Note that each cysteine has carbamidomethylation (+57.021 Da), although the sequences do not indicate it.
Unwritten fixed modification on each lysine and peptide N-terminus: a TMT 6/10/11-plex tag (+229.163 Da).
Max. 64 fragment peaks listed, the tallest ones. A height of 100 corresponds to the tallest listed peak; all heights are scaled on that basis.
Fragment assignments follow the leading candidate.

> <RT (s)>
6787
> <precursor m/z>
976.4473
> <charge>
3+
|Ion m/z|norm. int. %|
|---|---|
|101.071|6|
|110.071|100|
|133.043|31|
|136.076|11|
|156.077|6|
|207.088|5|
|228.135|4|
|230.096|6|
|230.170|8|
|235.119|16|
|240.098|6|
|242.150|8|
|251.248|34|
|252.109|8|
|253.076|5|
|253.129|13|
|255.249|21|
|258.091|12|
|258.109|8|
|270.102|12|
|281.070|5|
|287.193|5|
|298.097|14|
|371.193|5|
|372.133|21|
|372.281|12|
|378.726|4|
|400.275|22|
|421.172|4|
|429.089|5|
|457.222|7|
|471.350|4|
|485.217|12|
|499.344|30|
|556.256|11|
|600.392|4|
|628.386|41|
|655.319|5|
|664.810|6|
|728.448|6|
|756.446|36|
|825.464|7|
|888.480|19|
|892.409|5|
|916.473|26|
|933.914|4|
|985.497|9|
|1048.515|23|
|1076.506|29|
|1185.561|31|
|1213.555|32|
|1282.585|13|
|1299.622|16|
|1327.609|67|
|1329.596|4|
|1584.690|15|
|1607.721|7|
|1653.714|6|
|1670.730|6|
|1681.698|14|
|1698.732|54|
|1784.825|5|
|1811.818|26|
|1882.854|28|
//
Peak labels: {"Imm-Q": 101.071, "Imm-H": 110.071, "Imm-C(cam)": 133.043, "Imm-Y": 136.076, "int. NI": 228.135, "int. PC-CO": 230.096, "tag ion": 230.170, "y2-H2O": 235.119, "int. EQ-H2O": 240.098, "int. LQ": 242.150, "int. HN": 252.109, "y2": 253.129, "int. PC": 258.091, "int. EQ": 258.109, "int. CH-CO": 270.102, "b1": 287.193, "int. CH": 298.097, "int. LQE": 371.193, "int. NPC": 372.133, "a2": 372.281, "b2": 400.275, "int. QEY": 421.172, "a3": 471.350, "int. PCNI": 485.217, "b3": 499.344, "int. PCNIA": 556.256, "a4": 600.392, "b4": 628.386, "int. PCNIAV": 655.319, "a5": 728.448, "b5": 756.446, "a6": 888.480, "b6": 916.473, "a7": 1048.515, "b7": 1076.506, "b8": 1213.555, "b9": 1327.609, "b20-NH3^2+": 1329.596, "b11": 1584.690, "a12": 1670.730, "b12-NH3": 1681.698, "b12": 1698.732, "b13": 1811.818, "b14": 1882.854}
Best match: GIVEQCCHNPCNIAVLQEYCHP (confidence 99%)
Mods: only the fixed ones | Formula: C120[13C]4H192N35[15N]O38S4 | Calculated monoisotopic mass: 2926.3186 Da | Mass error: +0.5 ppm | Matched intensity: 80% | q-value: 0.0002 | Observed mass: 2926.320 Da

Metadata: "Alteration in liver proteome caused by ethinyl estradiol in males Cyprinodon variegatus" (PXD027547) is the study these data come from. Sampled organism(s): Cyprinodon variegatus. Sample conditions: run type: fraction series; material: liver; sex: male; TMT mix: 5 ethinyl estradiol 100 ng/L pools and 5 solvent control (DMSO) pools; time: 7 days exposure. Protein cleavage by trypsin. Note that the instrument was LTQ Orbitrap Elite.